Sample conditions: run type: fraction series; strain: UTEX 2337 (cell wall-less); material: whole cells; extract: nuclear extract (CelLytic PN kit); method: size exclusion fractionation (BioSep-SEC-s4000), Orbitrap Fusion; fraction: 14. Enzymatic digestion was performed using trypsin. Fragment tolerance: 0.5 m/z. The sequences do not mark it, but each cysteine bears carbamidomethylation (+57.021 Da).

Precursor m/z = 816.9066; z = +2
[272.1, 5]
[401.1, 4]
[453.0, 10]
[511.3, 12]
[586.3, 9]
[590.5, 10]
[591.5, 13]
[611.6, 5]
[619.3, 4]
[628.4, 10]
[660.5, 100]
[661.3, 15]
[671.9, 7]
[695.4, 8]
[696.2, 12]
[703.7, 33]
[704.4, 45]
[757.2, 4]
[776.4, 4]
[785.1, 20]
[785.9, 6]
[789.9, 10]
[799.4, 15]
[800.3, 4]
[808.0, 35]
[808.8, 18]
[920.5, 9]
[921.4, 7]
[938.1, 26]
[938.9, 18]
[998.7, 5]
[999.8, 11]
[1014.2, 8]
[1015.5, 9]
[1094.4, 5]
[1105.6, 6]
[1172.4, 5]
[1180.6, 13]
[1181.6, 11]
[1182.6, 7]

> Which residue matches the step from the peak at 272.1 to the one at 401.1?
The distance between the peaks is 129.0, which fits the residue mass of glutamate (E), 129.0.

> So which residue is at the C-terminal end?
That is arginine (R).

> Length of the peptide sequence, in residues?
14 residues.

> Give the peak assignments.
272.1 -> y2, 401.1 -> y3, 586.3 -> y5, 1094.4 -> y9, 660.5 -> y11^2, 703.7 -> y12^2, 511.3 -> a5 or y4-18, 808.0 -> p-18^2

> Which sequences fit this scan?
* LISPQTM[Oxidation]M[Oxidation]LGQEPR, 0.99

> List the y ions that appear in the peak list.
y2, y3, y5, y9, y11 and y12.

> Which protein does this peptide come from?
MPN domain-containing protein (CHLRE_01g011500v5, A0A2K3E5K0), residues 163 to 176.